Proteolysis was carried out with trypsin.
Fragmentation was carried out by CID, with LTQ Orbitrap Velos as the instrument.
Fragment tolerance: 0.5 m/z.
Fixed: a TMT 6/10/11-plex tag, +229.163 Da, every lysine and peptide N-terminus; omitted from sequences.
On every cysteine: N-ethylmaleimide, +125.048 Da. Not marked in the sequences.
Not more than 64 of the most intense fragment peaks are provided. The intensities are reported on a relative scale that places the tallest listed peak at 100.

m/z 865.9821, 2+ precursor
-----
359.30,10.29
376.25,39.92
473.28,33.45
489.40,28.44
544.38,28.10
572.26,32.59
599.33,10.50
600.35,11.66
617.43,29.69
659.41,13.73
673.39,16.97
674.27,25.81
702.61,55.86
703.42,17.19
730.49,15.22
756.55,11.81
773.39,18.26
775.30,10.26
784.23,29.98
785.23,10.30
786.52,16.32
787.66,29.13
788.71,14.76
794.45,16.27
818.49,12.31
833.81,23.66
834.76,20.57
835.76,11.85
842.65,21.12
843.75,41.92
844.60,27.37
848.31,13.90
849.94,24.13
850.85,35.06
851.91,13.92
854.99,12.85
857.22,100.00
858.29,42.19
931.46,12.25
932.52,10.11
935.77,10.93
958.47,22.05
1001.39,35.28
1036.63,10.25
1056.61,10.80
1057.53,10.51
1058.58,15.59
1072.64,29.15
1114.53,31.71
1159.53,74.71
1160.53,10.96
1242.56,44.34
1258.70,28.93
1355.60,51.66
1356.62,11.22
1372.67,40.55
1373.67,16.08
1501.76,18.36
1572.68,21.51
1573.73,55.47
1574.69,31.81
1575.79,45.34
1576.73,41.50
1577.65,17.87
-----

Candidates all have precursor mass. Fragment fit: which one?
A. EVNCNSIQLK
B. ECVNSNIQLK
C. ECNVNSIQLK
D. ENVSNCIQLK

Answer: D, ENVSNCIQLK. Number of matched b and y ions: 13 for A, 12 for B, 11 for C and 18 for D.

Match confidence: 99%
Annotation: 376.25 = y1, 489.40 = y2, 617.43 = y3, 730.49 = y4, 958.47 = y5, 1072.64 = y6, 1159.53 = y7, 1258.70 = y8, 1372.67 = y9, 473.28 = b2, 572.26 = b3, 659.41 = b4, 773.39 = b5, 1001.39 = b6, 1114.53 = b7, 1242.56 = b8, 1355.60 = b9, 599.33 = y3-18, 600.35 = y3-17, 544.38 = a3, 359.30 = b1 or y1-17, 857.22 = precursor-18^2, 1160.53 = y7 isotope, 1356.62 = b9 isotope, 1373.67 = y9 isotope